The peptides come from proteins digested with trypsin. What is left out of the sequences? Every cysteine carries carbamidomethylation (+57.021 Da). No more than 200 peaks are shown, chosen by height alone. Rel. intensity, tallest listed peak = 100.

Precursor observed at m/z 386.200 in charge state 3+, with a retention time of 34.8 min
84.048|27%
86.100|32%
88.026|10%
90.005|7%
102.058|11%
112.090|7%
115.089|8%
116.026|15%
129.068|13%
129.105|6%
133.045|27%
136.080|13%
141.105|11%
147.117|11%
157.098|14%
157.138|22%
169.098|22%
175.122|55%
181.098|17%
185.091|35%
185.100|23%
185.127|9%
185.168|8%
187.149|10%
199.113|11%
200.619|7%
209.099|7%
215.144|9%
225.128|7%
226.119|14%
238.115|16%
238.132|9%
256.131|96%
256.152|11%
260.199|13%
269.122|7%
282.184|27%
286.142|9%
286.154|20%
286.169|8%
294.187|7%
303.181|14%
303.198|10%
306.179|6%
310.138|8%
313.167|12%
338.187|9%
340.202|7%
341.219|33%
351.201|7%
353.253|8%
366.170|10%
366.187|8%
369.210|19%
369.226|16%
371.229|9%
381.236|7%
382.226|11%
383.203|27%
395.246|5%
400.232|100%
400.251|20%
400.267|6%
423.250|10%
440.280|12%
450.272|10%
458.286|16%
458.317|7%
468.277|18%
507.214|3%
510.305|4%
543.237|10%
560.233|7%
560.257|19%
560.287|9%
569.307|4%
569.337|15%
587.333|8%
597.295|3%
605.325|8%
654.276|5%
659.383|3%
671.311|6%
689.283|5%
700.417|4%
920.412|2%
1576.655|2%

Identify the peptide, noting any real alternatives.
SPALVECPQR
Match confidence: 0.99
Competing matches: none close

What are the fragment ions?
157.098: a2
175.122: y1
185.091: b2
200.619: y3^2
238.115: b3-18
256.131: b3
282.184: internal PAL
286.154: y2-17
303.181: y2
341.219: a4
351.201: b4-18
369.210: b4
383.203: y3-17
400.232: y3
450.272: b5-18
468.277: b5
543.237: y4-17
560.257: y4

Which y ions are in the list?
y1, y2, y3 and y4.

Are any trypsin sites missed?
Missed sites: 0.

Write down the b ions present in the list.
b2, b3, b4 and b5.